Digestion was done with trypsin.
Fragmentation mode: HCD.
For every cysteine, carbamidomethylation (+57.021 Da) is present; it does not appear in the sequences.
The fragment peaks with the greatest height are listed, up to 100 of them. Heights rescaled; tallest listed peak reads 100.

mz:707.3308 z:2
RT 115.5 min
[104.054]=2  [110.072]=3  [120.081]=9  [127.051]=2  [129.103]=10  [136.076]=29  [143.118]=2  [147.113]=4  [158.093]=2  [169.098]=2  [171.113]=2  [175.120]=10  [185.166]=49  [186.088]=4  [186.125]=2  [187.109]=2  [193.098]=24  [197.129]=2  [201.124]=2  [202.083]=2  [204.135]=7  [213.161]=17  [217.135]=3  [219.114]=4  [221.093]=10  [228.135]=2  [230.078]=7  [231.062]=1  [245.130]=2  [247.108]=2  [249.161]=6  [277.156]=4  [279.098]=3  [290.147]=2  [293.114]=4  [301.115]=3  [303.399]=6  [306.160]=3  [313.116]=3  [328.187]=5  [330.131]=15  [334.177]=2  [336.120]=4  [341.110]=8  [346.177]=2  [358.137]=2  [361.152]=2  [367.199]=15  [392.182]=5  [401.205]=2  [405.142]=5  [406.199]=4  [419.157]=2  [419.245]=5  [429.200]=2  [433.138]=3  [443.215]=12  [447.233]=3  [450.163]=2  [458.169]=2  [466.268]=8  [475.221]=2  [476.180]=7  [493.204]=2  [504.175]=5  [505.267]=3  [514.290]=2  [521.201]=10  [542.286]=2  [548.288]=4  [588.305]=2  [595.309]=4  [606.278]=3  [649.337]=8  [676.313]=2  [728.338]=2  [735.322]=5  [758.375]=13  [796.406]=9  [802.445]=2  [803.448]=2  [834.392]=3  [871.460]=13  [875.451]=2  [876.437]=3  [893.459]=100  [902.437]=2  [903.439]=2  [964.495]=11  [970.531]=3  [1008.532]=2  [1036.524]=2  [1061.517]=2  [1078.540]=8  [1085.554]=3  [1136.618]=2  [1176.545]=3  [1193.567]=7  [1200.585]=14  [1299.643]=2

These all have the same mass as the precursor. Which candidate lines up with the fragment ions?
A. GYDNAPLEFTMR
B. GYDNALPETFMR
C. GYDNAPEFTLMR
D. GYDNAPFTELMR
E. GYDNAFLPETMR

Candidate D. Number of matched b and y ions: 12 for A, 11 for B, 13 for C, 15 for D and 11 for E.

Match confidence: high, 99%
Explained peaks:
104.05	immonium M
120.08	immonium F
136.08	immonium Y
158.09	y1-NH3
169.10	AP internal
175.12	y1
186.09	NA internal
193.10	a2
202.08	DN-CO internal
217.14	PF-CO internal
221.09	b2
230.08	DN internal
245.13	PF internal
279.10	YD internal
301.12	DNA internal
306.16	y2
336.12	b3
346.18	PFT internal
419.25	y3
433.14	b4-NH3
447.23	y7²⁺
450.16	b4
475.22	PFTE internal
493.20	a5
504.18	b5-NH3
521.20	b5
548.29	y4
588.31	PFTEL internal
649.34	y5
796.41	y6
875.45	y7-H2O
876.44	y7-NH3
893.46	y7
964.50	y8
1061.52	y9-NH3
1078.54	y9
1176.55	y10-NH3
1193.57	y10